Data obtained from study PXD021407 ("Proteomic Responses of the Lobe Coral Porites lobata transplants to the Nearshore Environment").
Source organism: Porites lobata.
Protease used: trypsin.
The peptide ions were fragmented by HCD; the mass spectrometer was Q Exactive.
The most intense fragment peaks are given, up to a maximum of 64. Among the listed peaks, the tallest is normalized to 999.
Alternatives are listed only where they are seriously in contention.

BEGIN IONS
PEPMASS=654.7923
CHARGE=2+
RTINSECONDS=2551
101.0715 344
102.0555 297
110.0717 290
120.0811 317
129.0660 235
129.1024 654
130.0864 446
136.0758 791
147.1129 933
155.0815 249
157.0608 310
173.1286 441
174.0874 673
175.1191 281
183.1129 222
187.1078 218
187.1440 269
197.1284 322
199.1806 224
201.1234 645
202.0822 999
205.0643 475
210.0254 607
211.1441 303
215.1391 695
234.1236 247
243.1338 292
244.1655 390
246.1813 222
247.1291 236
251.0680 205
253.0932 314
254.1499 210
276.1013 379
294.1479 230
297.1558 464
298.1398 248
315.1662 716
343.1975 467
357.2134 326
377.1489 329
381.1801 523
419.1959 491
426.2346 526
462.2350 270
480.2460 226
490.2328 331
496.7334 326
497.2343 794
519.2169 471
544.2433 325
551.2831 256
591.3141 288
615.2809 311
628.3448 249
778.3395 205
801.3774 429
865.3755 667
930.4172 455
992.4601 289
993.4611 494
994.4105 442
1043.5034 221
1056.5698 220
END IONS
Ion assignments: 147.1129 y1; 294.1479 y2; 381.1801 y3; 544.2433 y4; 615.2809 y5; 778.3395 y6; 865.3755 y7; 994.4105 y8; 202.0822 b2; 315.1662 b3; 129.1024 y1-H2O; 130.0864 y1-NH3; 480.2460 y4-CH4SO; 551.2831 y5-CH4SO; 801.3774 y7-CH4SO; 930.4172 y8-CH4SO; 1043.5034 y9-CH4SO; 297.1558 b3-H2O; 298.1398 b3-NH3; 174.0874 a2; 102.0555 E immonium; 136.0758 Y immonium
Putative IDs:
1) NSLESYAYSM[+15.9949]K (99%)
PTMs: oxidation on M10 | Monoisotopic mass: 1307.5704 Da | Precursor error: -0.2 ppm | Share of listed intensity explained: 42% | Precursor neutral mass: 1307.570 Da | Residues whose order the peaks leave open: N1-S2